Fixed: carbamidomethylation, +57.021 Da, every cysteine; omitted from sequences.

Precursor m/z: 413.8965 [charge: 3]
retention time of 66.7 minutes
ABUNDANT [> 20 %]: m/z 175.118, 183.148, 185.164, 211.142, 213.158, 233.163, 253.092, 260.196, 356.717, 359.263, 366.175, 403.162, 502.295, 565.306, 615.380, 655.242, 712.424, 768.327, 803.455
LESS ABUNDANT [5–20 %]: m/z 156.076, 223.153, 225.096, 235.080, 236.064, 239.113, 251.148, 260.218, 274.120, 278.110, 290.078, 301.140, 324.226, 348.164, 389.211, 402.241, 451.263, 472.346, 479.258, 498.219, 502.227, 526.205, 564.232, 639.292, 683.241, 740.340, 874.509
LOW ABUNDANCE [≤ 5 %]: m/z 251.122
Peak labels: {"260.196": "y2 +LK", "359.263": "y3 +V", "472.346": "y4 +I", "874.509": "y7 +ICE", "366.175": "b3 +LDH", "479.258": "b4 +I", "639.292": "b5 +C", "768.327": "b6 +E", "348.164": "b3-H2O", "451.263": "a4", "740.340": "a6", "403.162": "ICE internal", "502.227": "CEIV internal", "526.205": "DHIC internal"}
Sequence: LDHICEIVLK (firm)
Elemental formula: C55H94N14O16S
Calculated mass: 1238.6693 Da
Matched intensity: 33%
Cleavages seen: 6 of 9
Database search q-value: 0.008
Neutral mass: 1238.668 Da
Order not fixed by the main ion series: L1-H3, L9-K10

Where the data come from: Sampled organism(s): Nitrospira marina Nb-295. Nitrospira marina Nb-295 genome was analysed and its physiology tested; the proteome was compared between cultures grown at atmospheric O2 (~200 µM) and O2-limiting conditions (~5.6 µM). Cells were harvested in exponential growth from replicate cultures of each treatment and analysed by shotgun proteomics with spectral counting. Sample conditions: strain: Nb-295; material: cells. Cleavage enzyme: trypsin. MS/MS acquired on Q Exactive.